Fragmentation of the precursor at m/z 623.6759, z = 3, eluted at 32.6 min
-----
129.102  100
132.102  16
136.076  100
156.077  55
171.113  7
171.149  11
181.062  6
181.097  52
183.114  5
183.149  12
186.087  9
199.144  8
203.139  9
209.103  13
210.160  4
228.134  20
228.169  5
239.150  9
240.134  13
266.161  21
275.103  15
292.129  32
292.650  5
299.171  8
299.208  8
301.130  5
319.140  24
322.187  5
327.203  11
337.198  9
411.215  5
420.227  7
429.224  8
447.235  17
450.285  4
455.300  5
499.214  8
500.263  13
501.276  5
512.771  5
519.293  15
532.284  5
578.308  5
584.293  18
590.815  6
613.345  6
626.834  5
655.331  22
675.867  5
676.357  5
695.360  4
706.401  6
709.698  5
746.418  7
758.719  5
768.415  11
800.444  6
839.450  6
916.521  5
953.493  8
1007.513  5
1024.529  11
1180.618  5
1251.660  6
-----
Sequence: YQKVVAGVANALAHKYH (very strong)
Mods: none; Elemental formula: C86H133N25O22; Bond coverage: 15 of 16; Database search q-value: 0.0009; Order not shown by the fragments: Y1-Q2
Identified fragments: {"imm. Y": 136.08, "y1": 156.08, "b2": 292.13, "y2": 319.14, "y5": 655.33, "internal-HK": 266.16, "internal-VAG": 228.13, "y4": 584.29, "y3": 447.24, "b4": 519.29, "b2-NH3": 275.10, "internal-AHKY": 500.26, "internal-AH": 209.10, "internal-VV-CO": 171.15, "y9": 1024.53, "y6": 768.42, "internal-VVAG": 327.20, "internal-AN": 186.09, "internal-AHK": 337.20, "internal-VV": 199.14, "internal-NAL": 299.17, "y8": 953.49, "y3-H2O": 429.22, "b7": 746.42, "internal-VA": 171.11, "b3": 420.23, "y7": 839.45, "y12": 1251.66, "y11(2+)": 590.82, "y2-H2O": 301.13, "y4(2+)": 292.65, "y9(2+)": 512.77, "internal-LAH": 322.19, "y11": 1180.62, "internal-KV": 228.17, "internal-QKVV": 455.30, "y13(2+)": 675.87, "y9-NH3": 1007.51, "b9": 916.52, "internal-LAHK": 450.29}

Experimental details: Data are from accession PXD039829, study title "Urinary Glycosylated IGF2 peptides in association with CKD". Biological source: Homo sapiens. Urine from two healthy volunteers and eight chronic kidney disease patients was analysed by CE-MS/MS to identify naturally occurring O-linked glycopeptides, mainly from IGF2. The design is a small discovery set, with associations tested in a separate large urinary peptide database. Sample details: material: urine; method: CE-MS/MS, Orbitrap Velos, positive mode, HCD. There was no protease digestion in this experiment.